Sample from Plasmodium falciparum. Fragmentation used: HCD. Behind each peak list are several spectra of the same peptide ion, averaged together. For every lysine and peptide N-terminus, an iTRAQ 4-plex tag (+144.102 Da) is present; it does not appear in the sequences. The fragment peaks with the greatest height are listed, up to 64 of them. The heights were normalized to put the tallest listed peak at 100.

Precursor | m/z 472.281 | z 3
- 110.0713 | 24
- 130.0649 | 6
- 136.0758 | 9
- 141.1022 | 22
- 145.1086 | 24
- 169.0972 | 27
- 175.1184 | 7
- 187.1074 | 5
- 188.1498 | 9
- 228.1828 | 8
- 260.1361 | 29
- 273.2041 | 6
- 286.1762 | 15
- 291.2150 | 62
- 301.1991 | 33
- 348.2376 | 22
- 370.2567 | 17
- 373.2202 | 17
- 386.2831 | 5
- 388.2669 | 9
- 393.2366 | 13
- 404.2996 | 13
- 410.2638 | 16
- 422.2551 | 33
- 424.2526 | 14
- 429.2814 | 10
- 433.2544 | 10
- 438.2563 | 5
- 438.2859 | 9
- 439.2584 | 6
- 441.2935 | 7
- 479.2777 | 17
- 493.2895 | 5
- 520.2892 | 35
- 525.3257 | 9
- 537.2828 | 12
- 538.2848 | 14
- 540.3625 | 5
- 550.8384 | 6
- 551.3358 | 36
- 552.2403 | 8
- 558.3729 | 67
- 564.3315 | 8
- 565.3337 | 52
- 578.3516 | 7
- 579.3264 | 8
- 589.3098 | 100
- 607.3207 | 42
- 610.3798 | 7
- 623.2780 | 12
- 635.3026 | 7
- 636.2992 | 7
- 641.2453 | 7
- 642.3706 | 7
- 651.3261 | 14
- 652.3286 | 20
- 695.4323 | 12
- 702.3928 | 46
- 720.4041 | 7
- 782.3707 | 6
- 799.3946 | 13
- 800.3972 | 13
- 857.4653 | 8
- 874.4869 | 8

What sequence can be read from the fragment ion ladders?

For precursor m/z 472.281 and charge 3+: neutral mass 1413.821 Da.

Reading from the C-terminal end, the y series starts at water plus a proton (19.018):
y ion 286.1762: +267.1584 = a gap, not read here
y ion 558.3729: +272.1967 = K(+144.10)
y ion 695.4323: +137.0594 = H
Gap from the last y ion to MH+: 719.40 = a gap, not read here

Beginning at a proton (1.007), read the b ions from the N-terminus:
b1 260.1361: +259.1288 = D with the terminal +144.10
b2 373.2202: +113.0841 = L/I
b3 520.2892: +147.0690 = F
b4 607.3207: +87.0315 = S
b5 720.4041: +113.0834 = L/I
b6 857.4653: +137.0612 = H

What the steps support is DLFSLHK[267.1584 Da]; they leave the rest open. Any L could be I.

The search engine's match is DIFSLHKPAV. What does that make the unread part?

267.1584: PAV, 267.158 by calculation
Peptide mass: 1413.822 Da (calculated).

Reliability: 99%
Assignments:
imm(H): 110.0713
internal-PA-CO: 141.1022
tag ion: 145.1086
internal-PA: 169.0972
b1: 260.1361
y3: 286.1762
internal-KP: 370.2567
b2: 373.2202
internal-HK: 410.2638
internal-KPA: 441.2935
b3: 520.2892
y4-H2O: 540.3625
y4: 558.3729
b7^2: 565.3337
y9^2: 578.3516
a4: 579.3264
b4-H2O: 589.3098
b4: 607.3207
internal-SLHK: 610.3798
y5: 695.4323
b5-H2O: 702.3928
b5: 720.4041
b6: 857.4653